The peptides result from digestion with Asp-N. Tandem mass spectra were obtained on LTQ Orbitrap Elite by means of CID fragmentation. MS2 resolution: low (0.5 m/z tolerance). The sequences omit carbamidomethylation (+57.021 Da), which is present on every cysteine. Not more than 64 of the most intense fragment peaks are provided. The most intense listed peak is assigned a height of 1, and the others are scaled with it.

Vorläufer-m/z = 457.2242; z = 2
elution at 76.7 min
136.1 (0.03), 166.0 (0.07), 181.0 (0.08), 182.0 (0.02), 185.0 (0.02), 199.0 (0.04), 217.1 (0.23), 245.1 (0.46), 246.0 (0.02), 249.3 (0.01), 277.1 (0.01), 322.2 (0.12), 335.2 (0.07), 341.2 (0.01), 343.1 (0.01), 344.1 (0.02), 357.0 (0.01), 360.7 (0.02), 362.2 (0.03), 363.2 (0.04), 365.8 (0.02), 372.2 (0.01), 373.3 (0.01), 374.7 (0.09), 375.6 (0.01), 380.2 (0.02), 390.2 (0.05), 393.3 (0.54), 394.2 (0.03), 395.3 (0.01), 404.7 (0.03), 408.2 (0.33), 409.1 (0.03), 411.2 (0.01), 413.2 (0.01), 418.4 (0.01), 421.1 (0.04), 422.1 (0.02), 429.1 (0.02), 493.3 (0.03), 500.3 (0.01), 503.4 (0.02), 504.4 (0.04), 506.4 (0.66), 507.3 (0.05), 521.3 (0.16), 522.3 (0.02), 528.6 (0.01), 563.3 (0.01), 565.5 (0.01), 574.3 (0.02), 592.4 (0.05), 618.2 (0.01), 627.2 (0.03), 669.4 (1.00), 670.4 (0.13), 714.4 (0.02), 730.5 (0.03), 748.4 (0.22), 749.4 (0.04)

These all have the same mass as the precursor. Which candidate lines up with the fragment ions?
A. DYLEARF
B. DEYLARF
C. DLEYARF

B; DEYLARF.

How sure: very high
Annotation: 166.0 (y1), 322.2 (y2), 393.3 (y3), 506.4 (y4), 669.4 (y5), 335.2 (y5 2+), 245.1 (b2), 408.2 (b3), 521.3 (b4), 592.4 (b5), 748.4 (b6), 374.7 (b6 2+), 390.2 (b3-H2O), 503.4 (b4-H2O), 574.3 (b5-H2O), 730.5 (b6-H2O), 217.1 (a2), 493.3 (a4), 136.1 (immonium Y), 394.2 (y3 iso1), 409.1 (b3 iso1), 507.3 (y4 iso1), 522.3 (b4 iso1), 670.4 (y5 iso1), 749.4 (b6 iso1)